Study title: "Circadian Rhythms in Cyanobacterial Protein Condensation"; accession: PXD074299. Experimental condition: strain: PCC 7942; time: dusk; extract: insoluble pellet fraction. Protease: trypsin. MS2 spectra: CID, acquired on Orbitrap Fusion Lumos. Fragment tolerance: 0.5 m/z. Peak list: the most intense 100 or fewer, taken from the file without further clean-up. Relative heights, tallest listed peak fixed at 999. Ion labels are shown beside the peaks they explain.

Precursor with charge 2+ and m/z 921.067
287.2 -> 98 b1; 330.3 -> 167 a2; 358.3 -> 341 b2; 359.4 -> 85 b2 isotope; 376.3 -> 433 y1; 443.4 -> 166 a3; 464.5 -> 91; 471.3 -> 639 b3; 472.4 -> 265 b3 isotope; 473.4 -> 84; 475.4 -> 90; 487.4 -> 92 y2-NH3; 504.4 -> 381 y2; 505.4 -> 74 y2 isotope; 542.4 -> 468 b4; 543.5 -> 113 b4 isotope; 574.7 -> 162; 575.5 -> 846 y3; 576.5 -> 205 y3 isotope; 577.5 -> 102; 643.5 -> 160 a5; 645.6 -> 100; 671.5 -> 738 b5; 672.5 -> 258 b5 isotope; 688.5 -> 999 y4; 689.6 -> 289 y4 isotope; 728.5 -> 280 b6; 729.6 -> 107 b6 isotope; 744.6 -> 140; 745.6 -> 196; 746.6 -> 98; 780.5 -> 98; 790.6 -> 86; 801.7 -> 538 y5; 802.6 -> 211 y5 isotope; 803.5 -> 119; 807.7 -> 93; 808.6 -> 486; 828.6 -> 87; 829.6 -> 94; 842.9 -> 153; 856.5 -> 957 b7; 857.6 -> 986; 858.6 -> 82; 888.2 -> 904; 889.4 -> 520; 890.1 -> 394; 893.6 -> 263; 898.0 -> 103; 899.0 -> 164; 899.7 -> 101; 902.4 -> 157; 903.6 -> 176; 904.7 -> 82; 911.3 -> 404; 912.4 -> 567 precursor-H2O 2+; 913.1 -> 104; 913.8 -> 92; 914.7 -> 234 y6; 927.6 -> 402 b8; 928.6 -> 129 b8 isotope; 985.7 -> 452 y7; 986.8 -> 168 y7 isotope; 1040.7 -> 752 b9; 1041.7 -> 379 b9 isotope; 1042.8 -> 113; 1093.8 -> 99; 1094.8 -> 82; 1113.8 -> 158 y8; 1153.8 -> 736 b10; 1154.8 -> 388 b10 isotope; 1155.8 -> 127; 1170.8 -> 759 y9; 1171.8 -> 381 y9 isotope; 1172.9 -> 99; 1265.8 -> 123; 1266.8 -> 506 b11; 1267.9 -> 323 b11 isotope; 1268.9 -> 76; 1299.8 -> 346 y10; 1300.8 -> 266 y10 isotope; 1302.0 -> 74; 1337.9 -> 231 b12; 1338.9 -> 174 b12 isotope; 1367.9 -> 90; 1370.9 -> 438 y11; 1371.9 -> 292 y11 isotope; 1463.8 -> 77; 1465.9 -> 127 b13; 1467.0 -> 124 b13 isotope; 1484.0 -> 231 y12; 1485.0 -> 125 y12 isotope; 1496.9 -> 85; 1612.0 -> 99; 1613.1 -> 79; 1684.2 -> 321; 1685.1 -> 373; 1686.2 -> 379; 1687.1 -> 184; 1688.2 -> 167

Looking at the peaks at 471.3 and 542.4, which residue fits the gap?
Peak-to-peak difference 71.1; matches alanine (A), residue mass 71.0.

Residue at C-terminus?
Residue: lysine (K).

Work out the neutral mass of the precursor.
The m/z less the proton mass (1.00728), all multiplied by 2, is 1840.119 Da.

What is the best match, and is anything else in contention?
[+229.1629]-GAIAEGQALILAQK[+229.1629] - 99%

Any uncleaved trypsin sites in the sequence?
Count: 0.

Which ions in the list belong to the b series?
b1, b2, b3, b4, b5, b6, b7, b8, b9, b10, b11, b12 and b13.

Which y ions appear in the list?
y1, y2, y3, y4, y5, y6, y7, y8, y9, y10, y11 and y12.

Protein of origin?
Histidine--tRNA ligase (hisS, Q31KX6), residues 334 to 347; the same sequence is also encoded elsewhere (other genes: 1).